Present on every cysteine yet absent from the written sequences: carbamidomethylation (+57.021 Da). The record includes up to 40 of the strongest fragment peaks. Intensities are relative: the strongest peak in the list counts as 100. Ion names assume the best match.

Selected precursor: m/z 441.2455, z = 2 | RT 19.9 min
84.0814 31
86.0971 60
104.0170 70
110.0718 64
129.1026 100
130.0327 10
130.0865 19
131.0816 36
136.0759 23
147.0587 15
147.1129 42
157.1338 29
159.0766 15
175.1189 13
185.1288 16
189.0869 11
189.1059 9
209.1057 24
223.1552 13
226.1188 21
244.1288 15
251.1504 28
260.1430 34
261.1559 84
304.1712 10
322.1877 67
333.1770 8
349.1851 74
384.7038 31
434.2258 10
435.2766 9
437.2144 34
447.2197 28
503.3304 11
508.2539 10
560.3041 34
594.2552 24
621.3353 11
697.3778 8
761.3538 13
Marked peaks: y(1) +K 147.11, y(2) +N 261.16, y(4) +AD 447.22, y(5) +L 560.30, y(6)++ +H 349.19, y(7)++ +A 384.70, b(2) +IA 185.13, b(3) +H 322.19, b(4) +L 435.28, b(6) +AD 621.34, y(1)-H2O 129.10, y(1)-NH3 130.09, y(2)-NH3 244.13, a(2) 157.13, int. AH 209.11, int. HL-CO 223.16, int. HL 251.15, int. HLAD 437.21, immonium K-NH3 84.08, immonium L/I 86.10, immonium H 110.07
Match: IAHLADNK (confidence 99%)
Mods: none; Matched intensity: 70%; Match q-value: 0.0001; From protein: Proteasome subunit beta (Esi_0014_0173, D8LF06); Protein positions: 35-42; Observed mass: 880.476 Da

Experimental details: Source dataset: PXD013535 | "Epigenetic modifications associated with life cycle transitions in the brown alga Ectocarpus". The sample material stems from Ectocarpus siliculosus. Enzyme: trypsin. The instrument in this experiment was Q Exactive HF-X; ions were fragmented by HCD.